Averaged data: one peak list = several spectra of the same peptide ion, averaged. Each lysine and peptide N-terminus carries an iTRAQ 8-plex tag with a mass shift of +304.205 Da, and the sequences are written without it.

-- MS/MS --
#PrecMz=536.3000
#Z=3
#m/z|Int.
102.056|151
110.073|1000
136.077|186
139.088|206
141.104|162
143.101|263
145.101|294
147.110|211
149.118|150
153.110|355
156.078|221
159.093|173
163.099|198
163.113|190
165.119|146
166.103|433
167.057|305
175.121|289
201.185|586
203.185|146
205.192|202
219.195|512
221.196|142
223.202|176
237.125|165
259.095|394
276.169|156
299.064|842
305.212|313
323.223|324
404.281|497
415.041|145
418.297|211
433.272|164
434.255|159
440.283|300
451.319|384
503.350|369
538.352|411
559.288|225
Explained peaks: 175.12 y(1), 276.17 y(2), 559.29 y(5), 404.28 b(1), 503.35 b(2), 102.06 Imm-E, 305.21 intact tag
Shortlist:
1. VVLFGNNPGETR (very likely)
Modified residues: only the fixed ones | Molecular formula: C64[13C]7H115N20[15N]O21 | Monoisotopic mass: 1605.8782 Da | Bond coverage: 5 of 11 | Protein match: Dimethyl sulfoxide reductase DmsA (dmsA, P18775) | Residues whose order the peaks leave open: L3-N7, P8-E10

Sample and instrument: Source organism: Escherichia coli. Frag. method: HCD.